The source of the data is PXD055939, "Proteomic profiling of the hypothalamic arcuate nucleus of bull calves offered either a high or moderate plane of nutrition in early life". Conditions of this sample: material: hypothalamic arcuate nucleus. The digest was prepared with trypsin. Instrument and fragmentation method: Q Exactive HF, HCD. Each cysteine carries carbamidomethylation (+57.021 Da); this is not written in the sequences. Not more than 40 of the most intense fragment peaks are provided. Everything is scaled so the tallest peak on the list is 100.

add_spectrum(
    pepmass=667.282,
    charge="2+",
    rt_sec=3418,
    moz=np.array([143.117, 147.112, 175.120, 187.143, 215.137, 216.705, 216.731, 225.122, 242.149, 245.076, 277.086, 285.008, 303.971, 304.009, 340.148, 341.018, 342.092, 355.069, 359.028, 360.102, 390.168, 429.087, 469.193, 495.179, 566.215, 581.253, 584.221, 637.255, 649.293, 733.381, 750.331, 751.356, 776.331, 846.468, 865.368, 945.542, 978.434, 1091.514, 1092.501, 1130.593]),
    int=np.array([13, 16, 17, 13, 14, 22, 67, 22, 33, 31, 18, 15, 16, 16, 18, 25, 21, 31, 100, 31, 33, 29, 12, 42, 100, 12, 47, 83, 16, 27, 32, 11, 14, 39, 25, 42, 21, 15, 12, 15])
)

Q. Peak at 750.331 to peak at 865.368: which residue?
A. That is a gap of 115.037, so it matches aspartate (D) (residue mass 115.027).

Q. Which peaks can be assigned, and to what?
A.
mz,ion
175.120,y1
495.179,y3
566.215,y4
637.255,y5
750.331,y6
865.368,y7
225.122,b2
340.148,b3
469.193,b4
584.221,b5
342.092,internal DED-H2O
360.102,internal DED

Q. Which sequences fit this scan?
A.
* (-17.03)-QLDEDLAACCR, probability 99%

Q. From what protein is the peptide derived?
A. 2',3'-cyclic-nucleotide 3'-phosphodiesterase (CNP, P06623), residues 82 to 92.